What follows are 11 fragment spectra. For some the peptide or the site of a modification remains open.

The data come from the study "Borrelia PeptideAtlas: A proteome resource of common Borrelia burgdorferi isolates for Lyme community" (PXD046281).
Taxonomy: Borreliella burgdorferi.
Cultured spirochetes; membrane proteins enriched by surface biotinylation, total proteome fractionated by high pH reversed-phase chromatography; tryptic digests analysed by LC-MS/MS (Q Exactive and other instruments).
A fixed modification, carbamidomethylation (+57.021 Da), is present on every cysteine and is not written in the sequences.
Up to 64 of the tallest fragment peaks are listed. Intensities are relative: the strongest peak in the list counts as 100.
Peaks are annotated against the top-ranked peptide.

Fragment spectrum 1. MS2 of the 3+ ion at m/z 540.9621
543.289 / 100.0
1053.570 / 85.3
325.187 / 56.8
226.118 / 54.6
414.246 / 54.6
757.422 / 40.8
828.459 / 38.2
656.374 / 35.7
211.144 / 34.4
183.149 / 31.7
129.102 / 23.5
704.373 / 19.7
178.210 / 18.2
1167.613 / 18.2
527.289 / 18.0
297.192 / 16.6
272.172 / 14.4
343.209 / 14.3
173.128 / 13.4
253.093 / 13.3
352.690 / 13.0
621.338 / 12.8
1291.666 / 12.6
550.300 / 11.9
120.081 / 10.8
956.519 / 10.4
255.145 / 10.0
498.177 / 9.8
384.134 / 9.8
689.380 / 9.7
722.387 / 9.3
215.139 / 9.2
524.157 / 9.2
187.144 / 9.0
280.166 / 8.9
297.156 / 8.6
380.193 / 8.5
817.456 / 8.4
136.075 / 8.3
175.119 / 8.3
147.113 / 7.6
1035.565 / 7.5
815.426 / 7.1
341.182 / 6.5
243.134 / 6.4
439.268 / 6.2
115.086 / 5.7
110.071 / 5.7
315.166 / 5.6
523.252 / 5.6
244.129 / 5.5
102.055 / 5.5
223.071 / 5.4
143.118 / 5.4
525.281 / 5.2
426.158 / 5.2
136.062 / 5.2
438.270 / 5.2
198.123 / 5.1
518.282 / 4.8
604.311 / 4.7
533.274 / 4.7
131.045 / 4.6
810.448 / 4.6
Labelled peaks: 102.055: a1; 175.119: y1; 183.149: internal LP-CO; 198.123: internal PQ-CO; 211.144: internal LP; 215.139: a2; 226.118: internal PQ; 243.134: b2; 255.145: y2-NH3; 272.172: y2; 297.156: internal PQA; 325.187: internal PLN; 343.209: y3; 414.246: y4; 438.270: internal LPLN; 518.282: y10-H2O++; 525.281: y5-H2O; 527.289: y10++; 543.289: y5; 550.300: internal PLNPQ; 621.338: internal PLNPQA; 656.374: y6; 689.380: y13++; 757.422: y7; 810.448: y8-H2O; 828.459: y8; 956.519: y9; 1035.565: y10-H2O; 1053.570: y10; 1167.613: y11
Best candidate: [+42.0106]-SLPLNPQATIEAAPR selected as M+1 (prob. 0.95)
Precursor neutral mass: 1619.864 Da (M+1 peak)

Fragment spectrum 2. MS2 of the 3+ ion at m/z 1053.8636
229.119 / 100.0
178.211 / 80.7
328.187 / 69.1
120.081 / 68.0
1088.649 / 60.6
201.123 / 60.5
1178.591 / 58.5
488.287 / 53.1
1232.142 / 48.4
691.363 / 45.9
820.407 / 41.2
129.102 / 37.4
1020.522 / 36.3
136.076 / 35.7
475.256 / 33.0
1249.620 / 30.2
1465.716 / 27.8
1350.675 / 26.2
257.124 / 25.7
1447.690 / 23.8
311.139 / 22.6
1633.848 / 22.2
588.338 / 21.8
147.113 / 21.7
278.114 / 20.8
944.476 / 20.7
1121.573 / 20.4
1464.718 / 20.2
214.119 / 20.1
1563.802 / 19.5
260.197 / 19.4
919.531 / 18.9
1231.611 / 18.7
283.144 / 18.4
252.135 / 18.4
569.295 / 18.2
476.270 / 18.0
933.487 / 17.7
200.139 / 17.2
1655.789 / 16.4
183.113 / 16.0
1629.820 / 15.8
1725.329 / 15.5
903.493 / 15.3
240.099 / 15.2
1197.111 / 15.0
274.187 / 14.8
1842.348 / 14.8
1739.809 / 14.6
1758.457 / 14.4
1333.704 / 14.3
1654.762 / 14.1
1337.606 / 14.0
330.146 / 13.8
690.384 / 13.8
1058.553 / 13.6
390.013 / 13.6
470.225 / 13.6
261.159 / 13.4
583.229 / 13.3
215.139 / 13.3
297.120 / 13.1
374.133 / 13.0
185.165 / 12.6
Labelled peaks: 120.081: imm. F; 129.102: y1-H2O; 136.076: imm. Y; 147.113: y1; 201.123: a2; 215.139: internal LT; 229.119: b2; 257.124: internal QQ; 260.197: y2; 261.159: internal FL; 278.114: internal YN; 328.187: b3; 475.256: b4; 476.270: y4; 588.338: b5; 691.363: y7; 820.407: y8; 933.487: y9; 944.476: b9-H2O; 1020.522: y10; 1121.573: y11; 1178.591: y12; 1231.611: y13-H2O; 1249.620: y13; 1350.675: y14; 1447.690: y15-NH3; 1464.718: y15; 1465.716: y15 isotope
Best candidate: DLVFLTDGTITVQQYNTAGTSLEGSASEIK selected as M+1 (prob. 0.85); alternatively none of these (prob. 0.15)
Precursor neutral mass: 3158.569 Da (M+1 peak)

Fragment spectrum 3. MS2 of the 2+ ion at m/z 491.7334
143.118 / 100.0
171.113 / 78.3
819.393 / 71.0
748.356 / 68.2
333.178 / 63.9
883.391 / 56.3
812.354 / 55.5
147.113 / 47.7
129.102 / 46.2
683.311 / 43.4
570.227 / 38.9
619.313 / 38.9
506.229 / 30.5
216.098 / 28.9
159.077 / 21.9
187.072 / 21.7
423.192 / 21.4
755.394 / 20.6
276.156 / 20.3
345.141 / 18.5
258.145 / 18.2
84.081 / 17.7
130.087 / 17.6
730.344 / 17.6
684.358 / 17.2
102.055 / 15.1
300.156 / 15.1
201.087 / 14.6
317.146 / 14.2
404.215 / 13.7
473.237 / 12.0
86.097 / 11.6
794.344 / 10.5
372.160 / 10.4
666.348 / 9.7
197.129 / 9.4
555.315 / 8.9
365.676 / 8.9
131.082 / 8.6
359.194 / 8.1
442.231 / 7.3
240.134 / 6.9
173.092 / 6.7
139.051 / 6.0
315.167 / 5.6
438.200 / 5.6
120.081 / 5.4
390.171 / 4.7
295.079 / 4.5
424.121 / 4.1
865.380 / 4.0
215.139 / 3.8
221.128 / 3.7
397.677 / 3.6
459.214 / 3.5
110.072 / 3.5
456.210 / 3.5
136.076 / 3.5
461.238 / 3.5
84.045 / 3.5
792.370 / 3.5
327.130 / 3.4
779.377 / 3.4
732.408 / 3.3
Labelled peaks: 84.045: imm. E-H2O; 84.081: imm. K-NH3; 86.097: imm. L/I; 102.055: imm. E; 129.102: y1-H2O; 130.087: y1-NH3; 143.118: a2; 147.113: y1; 171.113: b2; 173.092: internal AE-CO; 201.087: internal AE; 258.145: y2-H2O; 276.156: y2; 295.079: internal M[+15.9949]M[+15.9949]; 300.156: b3; 359.194: y3-CH4SO; 372.160: internal EIM[+15.9949]-H2O; 390.171: internal EIM[+15.9949]; 397.677: y6-H2O++; 423.192: y3; 424.121: internal M[+15.9949]M[+15.9949]E; 506.229: y4-CH4SO; 570.227: y4; 619.313: y5-CH4SO; 683.311: y5; 748.356: y6-CH4SO; 794.344: y6-H2O; 812.354: y6; 819.393: y7-CH4SO; 865.380: y7-H2O; 883.391: y7
Best candidate: VAEIM[+15.9949]M[+15.9949]EK (prob. 0.99)
Precursor neutral mass: 981.452 Da

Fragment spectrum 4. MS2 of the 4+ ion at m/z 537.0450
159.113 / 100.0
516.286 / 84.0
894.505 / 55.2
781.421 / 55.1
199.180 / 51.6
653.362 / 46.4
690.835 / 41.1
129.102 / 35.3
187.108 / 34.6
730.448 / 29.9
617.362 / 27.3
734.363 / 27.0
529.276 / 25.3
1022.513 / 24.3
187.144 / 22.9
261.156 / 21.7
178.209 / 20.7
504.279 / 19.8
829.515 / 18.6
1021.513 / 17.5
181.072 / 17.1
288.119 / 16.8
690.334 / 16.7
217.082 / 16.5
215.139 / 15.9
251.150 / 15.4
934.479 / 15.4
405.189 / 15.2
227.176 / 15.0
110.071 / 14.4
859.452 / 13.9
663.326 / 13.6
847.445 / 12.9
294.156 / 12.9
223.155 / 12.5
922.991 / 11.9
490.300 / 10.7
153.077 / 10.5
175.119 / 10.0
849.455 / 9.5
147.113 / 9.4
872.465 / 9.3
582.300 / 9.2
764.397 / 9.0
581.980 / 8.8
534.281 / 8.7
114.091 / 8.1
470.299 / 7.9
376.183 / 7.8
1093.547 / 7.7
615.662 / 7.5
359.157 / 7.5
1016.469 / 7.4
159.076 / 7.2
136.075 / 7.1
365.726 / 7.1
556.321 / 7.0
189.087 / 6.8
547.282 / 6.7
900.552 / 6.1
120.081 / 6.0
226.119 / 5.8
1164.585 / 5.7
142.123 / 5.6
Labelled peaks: 129.102: y1-H2O; 147.113: y1; 159.113: a2; 187.108: b2; 261.156: y2; 359.157: y3-NH3; 365.726: y6++; 376.183: y3; 470.299: internal LIKD; 504.279: y4; 581.980: y16+++; 615.662: y17+++; 617.362: y5; 653.362: y18+++; 730.448: y6; 764.397: b15++; 829.515: y7; 872.465: y16++; 900.552: y8; 922.991: y17++
Best candidate: SVLTGNDKIDNSAVLIKDNK selected as M+1 (prob. 0.90)
Precursor neutral mass: 2144.151 Da (M+1 peak)

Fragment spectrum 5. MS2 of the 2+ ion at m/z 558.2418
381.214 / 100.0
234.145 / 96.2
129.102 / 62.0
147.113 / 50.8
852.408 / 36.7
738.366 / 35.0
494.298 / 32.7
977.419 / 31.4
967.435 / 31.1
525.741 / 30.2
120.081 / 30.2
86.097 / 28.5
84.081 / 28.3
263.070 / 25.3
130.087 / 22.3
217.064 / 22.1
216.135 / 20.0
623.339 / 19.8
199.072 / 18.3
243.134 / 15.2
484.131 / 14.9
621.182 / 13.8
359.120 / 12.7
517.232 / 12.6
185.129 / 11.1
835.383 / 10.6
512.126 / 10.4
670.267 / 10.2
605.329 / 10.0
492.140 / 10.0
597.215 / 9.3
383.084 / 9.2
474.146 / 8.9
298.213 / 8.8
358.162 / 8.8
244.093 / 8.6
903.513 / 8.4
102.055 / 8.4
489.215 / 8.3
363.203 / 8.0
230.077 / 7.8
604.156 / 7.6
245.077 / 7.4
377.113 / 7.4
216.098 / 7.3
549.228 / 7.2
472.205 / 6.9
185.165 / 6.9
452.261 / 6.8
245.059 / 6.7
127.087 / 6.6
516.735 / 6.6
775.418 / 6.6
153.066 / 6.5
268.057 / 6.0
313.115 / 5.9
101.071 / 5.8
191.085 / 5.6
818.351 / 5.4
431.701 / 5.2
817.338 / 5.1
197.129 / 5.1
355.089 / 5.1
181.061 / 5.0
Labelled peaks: 84.081: imm. K-NH3; 86.097: imm. L/I; 102.055: imm. E; 120.081: imm. F; 129.102: y1-H2O; 130.087: y1-NH3; 147.113: y1; 199.072: b2-CH4SO; 216.135: y2-H2O; 230.077: internal DN; 234.145: y2; 243.134: internal EI; 245.059: b2-H2O; 245.077: internal DE; 263.070: b2; 313.115: b3-CH4SO; 358.162: internal DEI; 359.120: internal NDE; 363.203: y3-H2O; 377.113: b3; 381.214: y3; 472.205: internal NDEI; 474.146: internal DNDE; 492.140: b4; 494.298: y4; 525.741: precursor-CH4SO++; 549.228: precursor-NH3++; 604.156: b5-NH3; 605.329: y5-H2O; 621.182: b5; 623.339: y5; 670.267: b6-CH4SO; 738.366: y6; 817.338: b7-CH4SO; 818.351: b7-CH4SO isotope; 835.383: y7-NH3; 852.408: y7; 967.435: y8
Best candidate: M[+15.9949]DNDEIFSK selected as M+1 (prob. 0.99)
Precursor neutral mass: 1114.469 Da (M+1 peak)

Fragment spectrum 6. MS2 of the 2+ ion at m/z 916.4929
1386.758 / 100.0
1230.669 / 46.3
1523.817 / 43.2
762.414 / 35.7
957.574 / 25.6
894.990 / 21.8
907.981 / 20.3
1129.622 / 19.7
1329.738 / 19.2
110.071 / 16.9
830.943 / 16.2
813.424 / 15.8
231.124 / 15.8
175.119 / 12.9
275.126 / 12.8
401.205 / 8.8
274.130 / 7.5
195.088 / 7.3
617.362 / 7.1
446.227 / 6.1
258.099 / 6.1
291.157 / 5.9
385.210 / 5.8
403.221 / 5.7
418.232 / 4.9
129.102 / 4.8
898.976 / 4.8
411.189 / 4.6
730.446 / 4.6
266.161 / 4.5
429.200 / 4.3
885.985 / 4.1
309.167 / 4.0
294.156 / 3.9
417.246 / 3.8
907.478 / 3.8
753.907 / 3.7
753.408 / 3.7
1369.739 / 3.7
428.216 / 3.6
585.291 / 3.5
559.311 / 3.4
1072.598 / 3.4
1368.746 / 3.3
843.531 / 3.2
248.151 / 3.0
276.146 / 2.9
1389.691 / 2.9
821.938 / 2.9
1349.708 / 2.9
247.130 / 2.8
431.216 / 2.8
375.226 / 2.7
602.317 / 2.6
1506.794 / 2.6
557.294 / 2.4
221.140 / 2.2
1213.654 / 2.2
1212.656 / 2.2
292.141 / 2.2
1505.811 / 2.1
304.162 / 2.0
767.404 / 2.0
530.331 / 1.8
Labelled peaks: none
Best candidate: none found
Precursor neutral mass: 1830.971 Da

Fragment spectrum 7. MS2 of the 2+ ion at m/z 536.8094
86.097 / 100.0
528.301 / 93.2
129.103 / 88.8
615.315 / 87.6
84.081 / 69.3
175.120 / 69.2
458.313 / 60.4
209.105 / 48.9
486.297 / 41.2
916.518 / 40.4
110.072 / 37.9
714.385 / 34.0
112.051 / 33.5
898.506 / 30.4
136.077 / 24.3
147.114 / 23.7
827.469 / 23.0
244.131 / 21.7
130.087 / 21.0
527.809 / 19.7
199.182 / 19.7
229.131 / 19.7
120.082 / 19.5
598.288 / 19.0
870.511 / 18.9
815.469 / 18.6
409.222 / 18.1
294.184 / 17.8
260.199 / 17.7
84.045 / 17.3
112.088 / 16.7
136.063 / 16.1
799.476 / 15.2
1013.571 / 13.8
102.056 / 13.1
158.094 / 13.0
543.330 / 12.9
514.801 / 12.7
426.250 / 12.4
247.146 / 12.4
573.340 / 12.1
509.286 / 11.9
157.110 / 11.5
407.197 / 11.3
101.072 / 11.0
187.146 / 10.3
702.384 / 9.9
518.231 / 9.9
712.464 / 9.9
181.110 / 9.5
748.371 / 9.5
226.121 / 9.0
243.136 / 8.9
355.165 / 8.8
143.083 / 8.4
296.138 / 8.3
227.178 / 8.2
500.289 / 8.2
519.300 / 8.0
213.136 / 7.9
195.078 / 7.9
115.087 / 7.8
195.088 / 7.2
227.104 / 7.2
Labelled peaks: 84.045: imm. Q-NH3; 84.081: imm. K-NH3; 86.097: imm. L/I; 101.072: imm. Q; 129.103: y1-H2O; 130.087: y1-NH3; 147.114: y1; 226.121: b2-H2O; 227.104: b2-NH3; 244.131: b2; 260.199: y2; 500.289: b4; 527.809: precursor-H2O++; 528.301: precursor-NH3++; 598.288: b5-NH3; 615.315: b5
Best candidate: KN[+0.9840]KQN[+0.9840]PTIK (prob. 0.85); alternatively KNKQ[+0.9840]N[+0.9840]PTIK (prob. 0.05)
These differ only in where the modification sits.
Precursor neutral mass: 1071.604 Da

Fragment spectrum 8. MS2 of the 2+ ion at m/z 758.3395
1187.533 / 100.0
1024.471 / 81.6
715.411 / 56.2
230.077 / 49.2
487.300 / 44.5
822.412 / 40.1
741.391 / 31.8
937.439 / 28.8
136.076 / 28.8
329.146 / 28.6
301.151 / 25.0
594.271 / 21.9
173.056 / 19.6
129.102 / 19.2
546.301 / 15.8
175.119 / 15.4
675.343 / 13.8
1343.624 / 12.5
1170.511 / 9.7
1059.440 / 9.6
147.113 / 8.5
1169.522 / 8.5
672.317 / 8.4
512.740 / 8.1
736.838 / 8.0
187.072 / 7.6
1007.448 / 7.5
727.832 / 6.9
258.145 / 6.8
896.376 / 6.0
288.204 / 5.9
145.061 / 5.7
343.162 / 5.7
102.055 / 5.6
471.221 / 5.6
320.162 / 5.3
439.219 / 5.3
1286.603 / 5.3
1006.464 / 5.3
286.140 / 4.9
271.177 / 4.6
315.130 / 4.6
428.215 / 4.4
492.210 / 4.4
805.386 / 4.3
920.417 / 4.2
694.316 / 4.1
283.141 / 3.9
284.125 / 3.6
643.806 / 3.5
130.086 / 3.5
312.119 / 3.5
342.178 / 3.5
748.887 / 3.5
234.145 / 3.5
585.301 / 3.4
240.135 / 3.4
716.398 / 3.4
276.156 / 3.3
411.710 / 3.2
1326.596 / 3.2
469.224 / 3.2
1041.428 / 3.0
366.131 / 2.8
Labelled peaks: 102.055: imm. E; 129.102: y1-H2O; 130.086: y1-NH3; 136.076: imm. Y; 147.113: y1; 258.145: y2-H2O; 276.156: y2; 320.162: internal GVY; 366.131: internal YSD; 411.710: y6++; 469.224: y7++; 512.740: y8++; 546.301: y4; 594.271: y9++; 643.806: y10++; 672.317: y11++; 675.343: y5; 805.386: y6-NH3; 822.412: y6; 920.417: y7-NH3; 937.439: y7; 1006.464: y8-H2O; 1007.448: y8-NH3; 1024.471: y8; 1169.522: y9-H2O; 1170.511: y9-NH3; 1187.533: y9; 1286.603: y10; 1326.596: y11-NH3; 1343.624: y11
Best candidate: [+42.0106]-EGVYSDFENREK selected as M+1 (prob. 0.90)
Precursor neutral mass: 1514.664 Da (M+1 peak)

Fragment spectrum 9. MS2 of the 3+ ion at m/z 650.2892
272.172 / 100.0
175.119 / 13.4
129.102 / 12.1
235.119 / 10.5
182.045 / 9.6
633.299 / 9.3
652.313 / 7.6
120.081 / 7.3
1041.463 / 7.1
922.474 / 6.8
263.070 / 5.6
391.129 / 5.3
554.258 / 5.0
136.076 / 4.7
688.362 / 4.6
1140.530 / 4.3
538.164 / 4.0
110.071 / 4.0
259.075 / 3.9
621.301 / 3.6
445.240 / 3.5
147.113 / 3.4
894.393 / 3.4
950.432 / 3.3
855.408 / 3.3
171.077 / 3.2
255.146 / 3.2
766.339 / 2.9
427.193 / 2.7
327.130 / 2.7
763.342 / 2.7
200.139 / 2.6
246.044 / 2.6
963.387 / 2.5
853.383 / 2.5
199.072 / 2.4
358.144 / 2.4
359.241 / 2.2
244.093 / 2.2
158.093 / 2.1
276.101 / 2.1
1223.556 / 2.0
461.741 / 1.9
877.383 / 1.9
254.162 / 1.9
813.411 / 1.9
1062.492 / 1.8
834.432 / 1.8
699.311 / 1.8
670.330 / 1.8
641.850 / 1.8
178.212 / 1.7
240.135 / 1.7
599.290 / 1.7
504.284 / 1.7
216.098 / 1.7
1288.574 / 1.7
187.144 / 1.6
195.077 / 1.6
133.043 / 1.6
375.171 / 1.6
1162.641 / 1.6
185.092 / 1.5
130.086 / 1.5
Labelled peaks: none
Best candidate: no peptide assigned
Precursor neutral mass: 1947.846 Da

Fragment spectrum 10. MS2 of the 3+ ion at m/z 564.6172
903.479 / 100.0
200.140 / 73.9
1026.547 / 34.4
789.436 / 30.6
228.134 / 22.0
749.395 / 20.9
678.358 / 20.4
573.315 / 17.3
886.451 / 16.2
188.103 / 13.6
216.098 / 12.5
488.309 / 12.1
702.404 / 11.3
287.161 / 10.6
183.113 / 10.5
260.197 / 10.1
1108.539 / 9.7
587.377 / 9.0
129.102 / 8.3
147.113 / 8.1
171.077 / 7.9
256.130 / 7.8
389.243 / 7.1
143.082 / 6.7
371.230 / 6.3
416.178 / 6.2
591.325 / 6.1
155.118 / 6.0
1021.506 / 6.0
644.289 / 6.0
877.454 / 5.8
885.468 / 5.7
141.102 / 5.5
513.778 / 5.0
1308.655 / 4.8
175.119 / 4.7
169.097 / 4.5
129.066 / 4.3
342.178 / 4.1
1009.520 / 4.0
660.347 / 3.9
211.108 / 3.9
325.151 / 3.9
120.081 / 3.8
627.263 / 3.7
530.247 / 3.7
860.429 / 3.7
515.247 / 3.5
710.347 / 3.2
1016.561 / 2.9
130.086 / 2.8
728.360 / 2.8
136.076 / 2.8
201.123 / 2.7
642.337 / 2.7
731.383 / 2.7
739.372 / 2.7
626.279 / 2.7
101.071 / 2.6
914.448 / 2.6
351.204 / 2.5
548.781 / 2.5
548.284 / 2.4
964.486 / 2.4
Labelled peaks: 101.071: imm. Q; 175.119: y1; 188.103: a2; 216.098: b2; 256.130: internal PAS; 287.161: y4-H2O++; 573.315: y4-H2O; 591.325: y4; 660.347: y5-H2O; 678.358: y5; 710.347: b8-H2O; 728.360: b8; 731.383: y6-H2O; 749.395: y6; 860.429: y7-NH3; 877.454: y7; 964.486: y8; 1021.506: y9; 1108.539: y10; 1308.655: y12
Best candidate: NTPASLSGSQASW[+15.9949]TLR (prob. 0.99)
Precursor neutral mass: 1690.830 Da

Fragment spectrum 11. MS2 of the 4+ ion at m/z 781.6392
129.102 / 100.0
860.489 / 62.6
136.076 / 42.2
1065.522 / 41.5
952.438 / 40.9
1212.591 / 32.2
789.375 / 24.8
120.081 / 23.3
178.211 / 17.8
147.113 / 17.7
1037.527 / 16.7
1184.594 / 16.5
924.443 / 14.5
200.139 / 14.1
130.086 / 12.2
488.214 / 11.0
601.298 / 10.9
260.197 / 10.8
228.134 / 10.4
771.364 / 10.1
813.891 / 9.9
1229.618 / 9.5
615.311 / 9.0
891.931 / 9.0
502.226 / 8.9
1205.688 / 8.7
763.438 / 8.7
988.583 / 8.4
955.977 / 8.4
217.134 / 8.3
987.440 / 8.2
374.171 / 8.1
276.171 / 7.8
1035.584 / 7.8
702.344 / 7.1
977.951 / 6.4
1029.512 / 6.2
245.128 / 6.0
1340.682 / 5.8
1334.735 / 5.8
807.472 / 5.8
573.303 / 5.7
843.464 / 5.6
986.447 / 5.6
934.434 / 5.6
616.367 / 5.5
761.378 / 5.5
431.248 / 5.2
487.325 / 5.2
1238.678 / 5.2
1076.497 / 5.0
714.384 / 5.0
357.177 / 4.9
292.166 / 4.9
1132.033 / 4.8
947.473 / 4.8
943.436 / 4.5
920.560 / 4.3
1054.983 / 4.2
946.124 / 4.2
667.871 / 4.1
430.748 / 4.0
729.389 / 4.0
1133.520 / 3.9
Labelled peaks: 120.081: imm. F; 129.102: y1-H2O; 130.086: y1-NH3; 136.076: imm. Y; 147.113: y1; 200.139: internal NL-CO; 217.134: internal PF-CO; 228.134: internal NL; 245.128: internal PF; 260.197: y2; 276.171: internal FK; 292.166: internal YK; 357.177: internal ENL; 374.171: internal PFE; 430.748: y7++; 431.248: y7++ isotope; 487.325: y4; 488.214: internal PFEN; 502.226: b4; 601.298: internal PFENL; 615.311: b5; 616.367: y5; 702.344: b6; 714.384: internal PFENLL; 761.378: a7; 763.438: y6; 771.364: b7-H2O; 789.375: b7; 813.891: b14++; 843.464: y7-NH3; 860.489: y7; 891.931: y15++; 924.443: a8; 934.434: b8-H2O; 947.473: y16-NH3++; 952.438: b8; 955.977: y16++; 986.447: b17++; 988.583: y8; 1029.512: y17++; 1037.527: a9; 1065.522: b9; 1132.033: b19++; 1184.594: a10; 1212.591: b10; 1238.678: y10; 1340.682: b11
Best candidate: SREEISSYLFKGNDEESYKPFENLLK selected as M+1 (prob. 0.90)
Precursor neutral mass: 3122.528 Da (M+1 peak)